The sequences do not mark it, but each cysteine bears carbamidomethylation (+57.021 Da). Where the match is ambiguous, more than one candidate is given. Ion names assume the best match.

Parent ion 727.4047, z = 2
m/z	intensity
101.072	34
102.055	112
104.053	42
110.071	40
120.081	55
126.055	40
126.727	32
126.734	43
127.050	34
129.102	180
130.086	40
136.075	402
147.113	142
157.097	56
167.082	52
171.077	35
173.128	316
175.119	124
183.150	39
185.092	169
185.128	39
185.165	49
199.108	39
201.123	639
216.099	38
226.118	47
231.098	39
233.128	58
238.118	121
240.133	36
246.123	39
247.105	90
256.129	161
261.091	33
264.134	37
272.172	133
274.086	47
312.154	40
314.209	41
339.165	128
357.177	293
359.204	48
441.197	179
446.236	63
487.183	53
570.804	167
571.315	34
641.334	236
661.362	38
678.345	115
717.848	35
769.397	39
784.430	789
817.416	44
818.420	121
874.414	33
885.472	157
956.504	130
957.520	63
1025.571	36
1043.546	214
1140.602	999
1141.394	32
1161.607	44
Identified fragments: 175.119 = y1, 359.204 = y3, 446.236 = y4, 784.430 = y7, 885.472 = y8, 1043.546 = y10, 1140.602 = y11, 570.804 = y11++, 201.123 = b2, 314.209 = b3, 173.128 = a2, 157.097 = int PS-CO, 167.082 = int PS-H2O, 185.092 = int PS, 199.108 = int TP, 226.118 = int PQ, 238.118 = int PSA-H2O, 256.129 = int PSA, 357.177 = int PSAT, 101.072 = imm(Q)
Proposed sequence: SLIPSATPQLSPSR - high, 99%
Modifications: none
Calculated monoisotopic mass: 1452.7936 Da
Cleavages seen: 8 of 13
Protein: Proline rich 36 (Prr36, E9PV26)
Species: Mus musculus
Precursor neutral mass: 1452.795 Da
Stretches of unproven order: S1-L2, S5-A6, P8-L10, P12-S13

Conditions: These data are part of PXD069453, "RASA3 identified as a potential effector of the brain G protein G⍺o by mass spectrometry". In terms of species, the sample is from Mus musculus. The sample: material: whole brain lysate immunoprecipitate; treatment: control IgG IP; extract: gel plug in-gel tryptic digest. The proteins underwent trypsin digestion. Mass spectrometer: Q Exactive Plus. Fragmentation method: HCD.